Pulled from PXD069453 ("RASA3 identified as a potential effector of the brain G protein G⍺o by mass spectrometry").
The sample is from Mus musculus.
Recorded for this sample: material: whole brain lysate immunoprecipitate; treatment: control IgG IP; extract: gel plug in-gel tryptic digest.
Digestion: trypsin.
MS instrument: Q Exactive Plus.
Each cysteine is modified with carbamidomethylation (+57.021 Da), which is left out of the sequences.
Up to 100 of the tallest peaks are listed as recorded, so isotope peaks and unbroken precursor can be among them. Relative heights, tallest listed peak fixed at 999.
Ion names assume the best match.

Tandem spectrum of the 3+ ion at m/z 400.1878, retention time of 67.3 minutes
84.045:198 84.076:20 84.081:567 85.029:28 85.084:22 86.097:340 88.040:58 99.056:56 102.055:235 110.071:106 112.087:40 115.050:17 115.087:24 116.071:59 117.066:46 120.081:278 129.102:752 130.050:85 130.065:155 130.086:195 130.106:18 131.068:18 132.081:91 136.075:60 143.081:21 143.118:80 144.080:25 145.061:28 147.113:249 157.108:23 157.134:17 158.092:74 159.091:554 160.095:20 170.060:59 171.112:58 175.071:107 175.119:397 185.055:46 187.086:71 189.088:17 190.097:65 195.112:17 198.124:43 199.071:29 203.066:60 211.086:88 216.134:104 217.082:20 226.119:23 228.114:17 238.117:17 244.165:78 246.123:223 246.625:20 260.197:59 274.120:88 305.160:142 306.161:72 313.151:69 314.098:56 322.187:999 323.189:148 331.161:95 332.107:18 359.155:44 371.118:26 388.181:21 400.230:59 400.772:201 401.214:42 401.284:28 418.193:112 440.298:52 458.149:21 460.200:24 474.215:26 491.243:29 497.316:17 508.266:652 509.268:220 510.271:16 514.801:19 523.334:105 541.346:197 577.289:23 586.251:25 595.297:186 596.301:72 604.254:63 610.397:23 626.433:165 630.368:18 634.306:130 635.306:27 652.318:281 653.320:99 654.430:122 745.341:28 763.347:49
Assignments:
y1 +R	175.119
y2 +F	322.187
y3 +W	508.266
y4 +S	595.297
y5 +G	652.318
b2 +SK	216.134
b3 +D	331.161
b4 +S	418.193
b5²⁺ +E	274.120
b6 +G	604.254
y1-H2O	157.108
y1-NH3	158.092
y2-NH3	305.160
y3-NH3	491.243
y3-NH3²⁺	246.123
y4-H2O	577.289
y5-H2O	634.306
y6-H2O	763.347
b2-H2O	198.124
b3-H2O	313.151
b6-H2O	586.251
int(GS-CO)	117.066
int(GS)	145.061
int(DS-CO)	175.071
int(DS-H2O)	185.055
int(SE-CO)	189.088
int(SE-H2O)	199.071
int(DS)	203.066
int(SE)	217.082
int(DSE-H2O)	314.098
int(DSE)	332.107
int(KDSE)	460.200
imm. E-H2O	84.045
imm. K-NH3	84.081
imm. D	88.040
imm. E	102.055
imm. R-NH3	112.087
imm. F	120.081
imm. W	159.091
imm. K-NH3+i	85.084
imm. W+i	160.095
y3-NH3²⁺+i	246.625
y2+i	323.189
y3+i	509.268
y3+2i	510.271
y4+i	596.301
y5-H2O+i	635.306
y5+i	653.320
Peptide call: SKDSEGSWFR
Certainty: good, 95%
Elemental formula: C52H75N15O18 | Calculated mass: 1197.5415 Da | Error: +0.1 ppm | Matched intensity: 62% | Bond coverage: 8 of 9 | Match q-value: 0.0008 | Protein: Protein NipSnap homolog 1 (Nipsnap1, O55125) | Residues: 36-45 | Protein's organism: Mus musculus | Neutral mass: 1197.542 Da | Stretches of unproven order: S1-K2